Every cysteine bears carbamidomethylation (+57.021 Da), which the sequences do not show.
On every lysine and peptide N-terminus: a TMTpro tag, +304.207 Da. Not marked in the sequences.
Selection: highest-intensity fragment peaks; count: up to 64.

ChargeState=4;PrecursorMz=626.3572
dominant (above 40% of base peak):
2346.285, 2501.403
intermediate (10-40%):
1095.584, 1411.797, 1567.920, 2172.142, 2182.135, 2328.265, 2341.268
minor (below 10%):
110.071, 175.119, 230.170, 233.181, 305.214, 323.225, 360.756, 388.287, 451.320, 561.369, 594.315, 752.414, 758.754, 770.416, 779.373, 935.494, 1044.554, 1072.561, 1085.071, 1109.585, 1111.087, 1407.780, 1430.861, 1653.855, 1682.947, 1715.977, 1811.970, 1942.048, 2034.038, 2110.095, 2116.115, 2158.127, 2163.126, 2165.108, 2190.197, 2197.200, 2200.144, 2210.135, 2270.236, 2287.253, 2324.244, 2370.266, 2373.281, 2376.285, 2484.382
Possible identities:
1) KQCVDHYNEIKR, 90%
Mods: only the fixed ones; Calculated monoisotopic mass: 2501.3994 Da; Explained intensity: 4%; Bonds covered: 4 of 11; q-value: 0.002; Measured neutral mass: 2501.400 Da; Residues the ladder does not order: K1-Y7, I10-K11
Ions assigned: 110.071 = Imm-H, 175.119 = y1, 305.214 = tag ion, 360.756 = y3++, 770.416 = b7++, 1653.855 = b8

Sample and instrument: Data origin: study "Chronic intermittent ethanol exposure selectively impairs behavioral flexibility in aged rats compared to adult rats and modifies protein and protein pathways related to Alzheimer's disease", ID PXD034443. Sample: Rattus norvegicus. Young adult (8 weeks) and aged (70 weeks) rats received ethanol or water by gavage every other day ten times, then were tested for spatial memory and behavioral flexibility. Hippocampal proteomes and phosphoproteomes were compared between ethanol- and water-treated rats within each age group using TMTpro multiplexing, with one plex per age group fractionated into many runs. Recorded for this sample: material: hippocampus; time: young adult (8 weeks old at start); tmt mix: ethanol gavage and water gavage rats; fraction: 10. Digestion was done with trypsin. MS used: Q Exactive HF.